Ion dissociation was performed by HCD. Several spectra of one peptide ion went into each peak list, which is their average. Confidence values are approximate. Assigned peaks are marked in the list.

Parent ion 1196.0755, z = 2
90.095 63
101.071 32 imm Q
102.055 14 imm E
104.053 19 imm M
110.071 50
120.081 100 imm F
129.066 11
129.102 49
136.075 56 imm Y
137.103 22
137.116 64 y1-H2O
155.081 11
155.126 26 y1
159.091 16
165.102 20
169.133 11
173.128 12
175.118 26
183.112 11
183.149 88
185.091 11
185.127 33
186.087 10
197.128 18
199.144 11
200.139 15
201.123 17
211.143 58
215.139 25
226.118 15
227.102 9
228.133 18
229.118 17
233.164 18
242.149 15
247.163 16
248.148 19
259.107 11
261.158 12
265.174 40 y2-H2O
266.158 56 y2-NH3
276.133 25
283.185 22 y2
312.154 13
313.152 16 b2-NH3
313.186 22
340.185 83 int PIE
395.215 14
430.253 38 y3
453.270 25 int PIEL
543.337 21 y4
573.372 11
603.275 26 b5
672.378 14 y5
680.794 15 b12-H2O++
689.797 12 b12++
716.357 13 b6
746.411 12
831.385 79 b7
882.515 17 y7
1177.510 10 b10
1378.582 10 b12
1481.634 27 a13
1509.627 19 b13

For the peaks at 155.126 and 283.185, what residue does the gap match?
For a gap of 128.059, the match is glutamine (Q), with residue mass 128.059.

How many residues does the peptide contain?
Peptide length = 20 residues.

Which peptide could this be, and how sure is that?
YR(+10.01)SGEIDMTNNSMPIELFQK(+8.01)
Est. probability: 99%

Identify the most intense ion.
The peak at m/z 120.081 is the ion imm F, which here means the immonium ion of phenylalanine.

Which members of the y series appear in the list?
y1, y2, y3, y4, y5 and y7.

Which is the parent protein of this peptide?
Periplasmic oligopeptide-binding protein OppA (oppA, P23843), residues 262 to 281.

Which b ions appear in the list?
b5, b6, b7, b10, b12 and b13.